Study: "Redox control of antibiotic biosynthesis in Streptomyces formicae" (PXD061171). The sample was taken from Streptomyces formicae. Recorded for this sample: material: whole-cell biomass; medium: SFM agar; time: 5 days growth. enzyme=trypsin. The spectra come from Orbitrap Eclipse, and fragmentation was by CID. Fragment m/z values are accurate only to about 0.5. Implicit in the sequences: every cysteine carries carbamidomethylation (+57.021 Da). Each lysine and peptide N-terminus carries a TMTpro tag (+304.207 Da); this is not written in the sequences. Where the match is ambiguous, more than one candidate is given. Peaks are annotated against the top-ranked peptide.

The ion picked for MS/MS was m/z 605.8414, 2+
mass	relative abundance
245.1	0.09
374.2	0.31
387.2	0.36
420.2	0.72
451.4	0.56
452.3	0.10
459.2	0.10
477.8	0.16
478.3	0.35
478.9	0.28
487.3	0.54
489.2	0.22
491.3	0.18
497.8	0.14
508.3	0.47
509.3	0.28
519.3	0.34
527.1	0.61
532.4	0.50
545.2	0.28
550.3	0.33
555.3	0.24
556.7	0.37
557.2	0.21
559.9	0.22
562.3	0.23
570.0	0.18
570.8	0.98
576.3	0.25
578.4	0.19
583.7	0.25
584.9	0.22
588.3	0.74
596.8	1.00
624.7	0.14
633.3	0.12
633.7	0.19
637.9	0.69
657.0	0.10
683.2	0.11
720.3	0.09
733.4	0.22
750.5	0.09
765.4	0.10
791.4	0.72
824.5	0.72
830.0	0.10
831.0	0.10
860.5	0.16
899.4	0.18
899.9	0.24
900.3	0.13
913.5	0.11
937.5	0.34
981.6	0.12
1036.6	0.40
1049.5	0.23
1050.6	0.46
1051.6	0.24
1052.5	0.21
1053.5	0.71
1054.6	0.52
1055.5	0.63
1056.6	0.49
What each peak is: y3 387.2, y6 720.3, y7 791.4, b1 420.2, b2 491.3, b5 824.5, b6 937.5, b7 1036.6, y5-H2O 555.3, p-H2O^2 596.8
Peptide call: DAFGELVR - firm, 99%
Mods: only the fixed ones | Calculated monoisotopic mass: 1209.6678 Da | Explained intensity: 23% | Bond coverage: 5 of 7 | Source protein: RNA polymerase sigma-70 factor (KY5_4051, A0A291QBI9) | Protein positions: 24-31 | Organism: Streptomyces formicae | Observed mass: 1209.668 Da | Order taken from the database: F3-E5